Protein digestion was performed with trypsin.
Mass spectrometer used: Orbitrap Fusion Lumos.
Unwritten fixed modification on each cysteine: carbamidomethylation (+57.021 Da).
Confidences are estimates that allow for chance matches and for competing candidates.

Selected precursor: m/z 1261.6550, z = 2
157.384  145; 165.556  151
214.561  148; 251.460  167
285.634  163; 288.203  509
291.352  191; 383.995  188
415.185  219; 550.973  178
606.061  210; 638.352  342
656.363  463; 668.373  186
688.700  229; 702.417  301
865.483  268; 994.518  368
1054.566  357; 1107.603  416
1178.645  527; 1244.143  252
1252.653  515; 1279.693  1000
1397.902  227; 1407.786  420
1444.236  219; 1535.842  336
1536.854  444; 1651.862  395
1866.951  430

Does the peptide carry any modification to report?
No, there is none to report.

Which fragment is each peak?
288.203 y2 +LR
702.417 y6
865.483 y7 +Y
994.518 y8 +E
1107.603 y9 +I
1178.645 y10 +A
1279.693 y11 +T
1407.786 y12 +K
1535.842 y13 +Q
1866.951 y16 +TDD
1054.566 y18(2+) +KL
415.185 b4
656.363 b6 +KL
638.352 b6-H2O
1252.653 p-H2O(2+)
1536.854 y13 M+1

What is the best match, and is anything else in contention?
ELGDKLTDDQKTAIEYALTELR (0.99)

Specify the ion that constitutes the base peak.
The signal at m/z 1279.693 is annotated y11: the last 11 residues (TAIEYALTELR), charge 1+.